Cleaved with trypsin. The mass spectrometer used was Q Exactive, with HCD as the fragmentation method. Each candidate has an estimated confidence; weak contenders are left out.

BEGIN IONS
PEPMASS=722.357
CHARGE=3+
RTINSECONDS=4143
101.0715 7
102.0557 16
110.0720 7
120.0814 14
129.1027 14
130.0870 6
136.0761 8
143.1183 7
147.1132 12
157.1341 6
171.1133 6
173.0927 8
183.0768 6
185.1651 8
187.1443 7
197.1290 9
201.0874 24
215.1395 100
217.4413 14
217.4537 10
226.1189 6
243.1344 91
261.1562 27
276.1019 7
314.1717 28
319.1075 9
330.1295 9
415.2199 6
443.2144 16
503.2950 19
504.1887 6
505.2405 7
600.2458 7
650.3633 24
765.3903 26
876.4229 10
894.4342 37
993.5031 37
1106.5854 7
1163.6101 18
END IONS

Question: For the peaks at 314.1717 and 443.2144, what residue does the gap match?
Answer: The gap is 129.0427, which matches glutamate (E), residue mass 129.0426.

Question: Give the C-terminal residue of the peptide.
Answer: Lysine, written K.

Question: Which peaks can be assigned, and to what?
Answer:
m/z 101.0715: imm. Q
m/z 102.0557: imm. E
m/z 120.0814: imm. F
m/z 129.1027: y1-H2O
m/z 130.0870: y1-NH3
m/z 143.1183: internal-LG-CO
m/z 147.1132: y1
m/z 171.1133: internal-LG
m/z 173.0927: internal-EA-CO
m/z 183.0768: internal-EA-H2O
m/z 201.0874: internal-EA
m/z 215.1395: a2
m/z 243.1344: b2
m/z 261.1562: y2
m/z 276.1019: internal-M(+15.99)Q
m/z 314.1717: b3
m/z 319.1075: internal-GNM(+15.99)
m/z 330.1295: internal-EAE
m/z 415.2199: a4
m/z 443.2144: b4
m/z 503.2950: y3
m/z 505.2405: internal-DFK(+114.04)
m/z 650.3633: y4
m/z 765.3903: y5
m/z 876.4229: y6-H2O
m/z 894.4342: y6
m/z 993.5031: y7
m/z 1106.5854: y8
m/z 1163.6101: y9

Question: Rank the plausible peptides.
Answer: LEAELGNM(+15.99)QGLVEDFK(+114.04)NK (confidence 99%)

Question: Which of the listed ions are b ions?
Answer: b2, b3 and b4.

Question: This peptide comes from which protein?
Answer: Keratin, type II cytoskeletal 8 (KRT8, P05787), residues 161 to 178.

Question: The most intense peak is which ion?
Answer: mz=215.1395; ion=a2; description=the first 2 residues (LE), charge 1+, minus CO

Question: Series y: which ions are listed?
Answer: y1, y2, y3, y4, y5, y6, y7, y8 and y9.